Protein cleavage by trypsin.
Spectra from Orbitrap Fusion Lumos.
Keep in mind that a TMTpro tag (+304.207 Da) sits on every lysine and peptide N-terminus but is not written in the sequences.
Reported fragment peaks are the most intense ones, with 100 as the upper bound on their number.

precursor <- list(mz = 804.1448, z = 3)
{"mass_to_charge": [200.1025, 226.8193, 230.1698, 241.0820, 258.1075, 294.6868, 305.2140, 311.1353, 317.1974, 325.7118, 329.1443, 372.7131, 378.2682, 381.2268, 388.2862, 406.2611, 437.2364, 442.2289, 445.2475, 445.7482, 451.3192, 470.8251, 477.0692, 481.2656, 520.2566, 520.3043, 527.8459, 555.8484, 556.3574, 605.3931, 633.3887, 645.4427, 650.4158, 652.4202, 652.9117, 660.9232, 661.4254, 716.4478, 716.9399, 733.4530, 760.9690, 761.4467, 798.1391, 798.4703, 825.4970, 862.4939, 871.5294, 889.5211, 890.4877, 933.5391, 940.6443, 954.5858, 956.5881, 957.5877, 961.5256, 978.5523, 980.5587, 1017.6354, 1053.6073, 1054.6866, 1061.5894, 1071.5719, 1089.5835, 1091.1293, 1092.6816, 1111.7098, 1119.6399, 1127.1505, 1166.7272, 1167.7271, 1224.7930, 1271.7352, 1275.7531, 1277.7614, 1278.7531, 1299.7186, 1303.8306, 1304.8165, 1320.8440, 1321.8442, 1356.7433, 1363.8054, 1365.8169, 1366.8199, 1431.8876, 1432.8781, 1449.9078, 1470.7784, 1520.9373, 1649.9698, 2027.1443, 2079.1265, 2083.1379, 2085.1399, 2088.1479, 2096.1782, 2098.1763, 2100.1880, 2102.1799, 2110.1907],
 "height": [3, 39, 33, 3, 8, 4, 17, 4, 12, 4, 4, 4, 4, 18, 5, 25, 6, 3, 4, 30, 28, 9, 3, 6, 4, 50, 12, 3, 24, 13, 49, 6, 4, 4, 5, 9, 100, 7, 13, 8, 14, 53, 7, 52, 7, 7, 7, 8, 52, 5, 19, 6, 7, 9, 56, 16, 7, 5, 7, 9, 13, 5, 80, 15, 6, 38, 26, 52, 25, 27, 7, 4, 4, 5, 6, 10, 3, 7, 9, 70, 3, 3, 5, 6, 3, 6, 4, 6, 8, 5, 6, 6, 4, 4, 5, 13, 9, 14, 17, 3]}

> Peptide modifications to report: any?
No.

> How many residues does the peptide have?
A total of 14 residues.

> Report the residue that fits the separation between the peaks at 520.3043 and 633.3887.
Observed 113.0844, residue mass 113.0841, matched to leucine or isoleucine (L/I).

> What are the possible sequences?
1) TNLQEAQPLGNGKK (0.99)

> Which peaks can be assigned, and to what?
200.1025 (AQ internal), 258.1075 (QE internal), 305.2140 (cleaved tag), 311.1353 (QEA-18 internal), 329.1443 (QEA internal), 378.2682 (a1), 406.2611 (b1), 442.2289 (LQEA internal), 451.3192 (y1), 470.8251 (y3^2), 520.3043 (b2), 527.8459 (y4^2), 556.3574 (y5^2), 605.3931 (a3), 633.3887 (b3), 652.9117 (y7-17^2), 661.4254 (y7^2), 716.9399 (y8-17^2), 733.4530 (a4), 760.9690 (y9^2), 761.4467 (b4), 798.1391 (p-18^3), 798.4703 (p-17^3), 825.4970 (y10^2), 862.4939 (a5), 871.5294 (PLGNGK internal), 889.5211 (y11^2), 890.4877 (b5), 940.6443 (y3), 961.5256 (b6), 980.5587 (b13^2), 1054.6866 (y4), 1061.5894 (a7), 1071.5719 (b7-18), 1089.5835 (b7), 1111.7098 (y5), 1224.7930 (y6), 1299.7186 (b9), 1304.8165 (y7-17), 1321.8442 (y7), 1356.7433 (b10), 1432.8781 (y8-17), 1449.9078 (y8), 1470.7784 (b11), 1520.9373 (y9), 1649.9698 (y10)

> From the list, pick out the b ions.
b1, b2, b3, b4, b5, b6, b7, b9, b10, b11 and b13.

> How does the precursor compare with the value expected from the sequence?
Expected m/z 804.1460; deviation -1.5 ppm.

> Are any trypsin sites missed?
The missed-cleavage count is 1, with no cut after K13.